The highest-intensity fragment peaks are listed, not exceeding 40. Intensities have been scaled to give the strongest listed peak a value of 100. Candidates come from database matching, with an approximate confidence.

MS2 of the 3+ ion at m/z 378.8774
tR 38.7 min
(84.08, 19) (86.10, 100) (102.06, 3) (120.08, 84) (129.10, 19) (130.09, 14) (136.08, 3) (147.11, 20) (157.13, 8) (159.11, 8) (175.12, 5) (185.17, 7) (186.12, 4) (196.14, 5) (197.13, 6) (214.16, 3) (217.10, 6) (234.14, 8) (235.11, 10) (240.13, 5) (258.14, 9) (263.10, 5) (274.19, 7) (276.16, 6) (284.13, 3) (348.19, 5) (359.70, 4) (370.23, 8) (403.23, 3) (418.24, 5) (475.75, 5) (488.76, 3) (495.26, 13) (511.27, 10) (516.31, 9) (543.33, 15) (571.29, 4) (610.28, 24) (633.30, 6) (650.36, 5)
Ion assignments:
147.11  y1 +K
276.16  y2 +E
511.27  y8++
633.30  b5
129.10  y1-H2O
130.09  y1-NH3
258.14  y2-H2O
84.08  K-NH3 immonium
86.10  L/I immonium
102.06  E immonium
ID: LEM[Oxidation]RSLIEK
P(correct): 75%
Other candidates: IAYEQIELR 20%
More than one sequence is compatible with the scan.

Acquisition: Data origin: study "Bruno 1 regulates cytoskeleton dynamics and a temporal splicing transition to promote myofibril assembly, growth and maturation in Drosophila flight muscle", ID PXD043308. Derived from Drosophila melanogaster. The sample: material: flight muscle. The protein sample was treated with trypsin for digestion. MS2 spectra: HCD, acquired on Q Exactive HF.